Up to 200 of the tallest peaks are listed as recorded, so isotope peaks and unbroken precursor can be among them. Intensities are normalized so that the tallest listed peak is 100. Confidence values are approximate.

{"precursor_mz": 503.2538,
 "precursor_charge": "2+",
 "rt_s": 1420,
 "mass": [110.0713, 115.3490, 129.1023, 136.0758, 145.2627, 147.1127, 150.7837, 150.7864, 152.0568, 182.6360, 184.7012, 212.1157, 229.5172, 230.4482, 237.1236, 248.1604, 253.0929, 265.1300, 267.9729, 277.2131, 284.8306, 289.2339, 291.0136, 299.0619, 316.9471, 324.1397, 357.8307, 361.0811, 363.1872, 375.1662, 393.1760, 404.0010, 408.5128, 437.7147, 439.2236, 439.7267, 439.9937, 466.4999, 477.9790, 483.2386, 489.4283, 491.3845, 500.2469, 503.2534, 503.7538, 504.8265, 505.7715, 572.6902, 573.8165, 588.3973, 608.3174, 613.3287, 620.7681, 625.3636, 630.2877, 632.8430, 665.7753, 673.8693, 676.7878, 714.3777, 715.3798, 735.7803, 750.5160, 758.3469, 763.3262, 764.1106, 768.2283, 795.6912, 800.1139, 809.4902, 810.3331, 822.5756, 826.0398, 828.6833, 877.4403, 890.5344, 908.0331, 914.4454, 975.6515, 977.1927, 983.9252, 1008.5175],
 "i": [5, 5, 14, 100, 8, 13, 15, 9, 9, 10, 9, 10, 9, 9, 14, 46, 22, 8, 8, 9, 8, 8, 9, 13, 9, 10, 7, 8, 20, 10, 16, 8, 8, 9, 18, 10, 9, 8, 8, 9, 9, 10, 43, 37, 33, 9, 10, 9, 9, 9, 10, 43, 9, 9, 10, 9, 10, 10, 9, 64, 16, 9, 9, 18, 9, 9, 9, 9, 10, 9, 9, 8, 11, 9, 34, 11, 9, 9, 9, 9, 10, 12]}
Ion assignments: y1 147.11 | y2 248.16 | y3 363.19 | y4 500.25 | y5 613.33 | y6 714.38 | y7 877.44 | y7++ 439.22 | b4 393.18 | b7 758.35 | y1-H2O 129.10 | b4-H2O 375.17 | parent++ 503.25 | internal-HD 253.09 | imm H 110.07 | imm Y 136.08 | y7++ iso1 439.73 | parent++ iso1 503.75 | y6 iso1 715.38
Best candidate: GAYTIHDTK
Probability: 99%
Modifications: none
Elemental formula: C44H68N12O15
Calculated mass: 1004.4927 Da
Explained intensity: 49%
Bonds covered: 7 of 8
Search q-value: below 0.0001
From protein: transketolase (CHLRE_02g080200v5, A8IAN1)

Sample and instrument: Source species: Chlamydomonas reinhardtii. The sample: material: soluble secretome of mating gametes; extract: SDS-PAGE gel slice, tryptic digest. The digestion used trypsin. The experiment used Orbitrap Fusion as its mass spectrometer.